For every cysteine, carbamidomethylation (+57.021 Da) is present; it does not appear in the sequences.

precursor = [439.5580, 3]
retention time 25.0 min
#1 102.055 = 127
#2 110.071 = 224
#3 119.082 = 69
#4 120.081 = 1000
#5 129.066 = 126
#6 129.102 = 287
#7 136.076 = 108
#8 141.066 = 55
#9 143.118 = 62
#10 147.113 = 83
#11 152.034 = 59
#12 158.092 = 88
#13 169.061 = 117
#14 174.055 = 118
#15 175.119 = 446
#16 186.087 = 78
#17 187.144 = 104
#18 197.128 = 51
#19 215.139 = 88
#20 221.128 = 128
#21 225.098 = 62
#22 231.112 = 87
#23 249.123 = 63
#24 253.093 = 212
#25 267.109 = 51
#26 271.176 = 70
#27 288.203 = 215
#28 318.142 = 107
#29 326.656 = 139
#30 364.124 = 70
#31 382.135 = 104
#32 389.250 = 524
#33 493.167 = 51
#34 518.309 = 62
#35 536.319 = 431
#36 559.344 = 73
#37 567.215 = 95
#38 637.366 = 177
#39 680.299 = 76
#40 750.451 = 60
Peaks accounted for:
- imm. F, 120.081
- y3, 389.250
- y1, 175.119
- y4, 536.319
- imm. H, 110.071
- y2, 288.203
- int(DH), 253.093
- y5, 637.366
- int(TF-CO), 221.128
- imm. E, 102.055
- b2-NH3, 169.061
- int(LT-CO), 187.144
- int(DHE), 382.135
- b5, 567.215
- a2, 158.092
- int(LT), 215.139
- int(TF-H2O), 231.112
- b2, 186.087
- b6, 680.299
- int(DHE-H2O), 364.124
- y2-NH3, 271.176
- int(TF), 249.123
- int(DH-CO), 225.098
- y4-H2O, 518.309
- y6, 750.451
- int(HE), 267.109
- int(LT-H2O), 197.128
Peptide candidates:
- GQDHELTFTLR: 99%
Chemical formula: C57H89N17O19
Precursor mass error: +0.1 ppm
Explained intensity: 78%
Protein match: Heat shock protein (VSAL_I2085, B6EI33)
Organism: Aliivibrio salmonicida
Observed mass: 1315.652 Da

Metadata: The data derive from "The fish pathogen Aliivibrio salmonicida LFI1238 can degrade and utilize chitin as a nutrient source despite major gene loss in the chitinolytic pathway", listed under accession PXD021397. Species of origin: Aliivibrio salmonicida LFI1238. The sample: strain: LFI1238; medium: minimal medium with 1% beta-chitin as sole carbon source; time: mid-exponential phase. Enzyme used for proteolysis: trypsin. The measurements used Q Exactive as the mass spectrometer and HCD for fragmentation.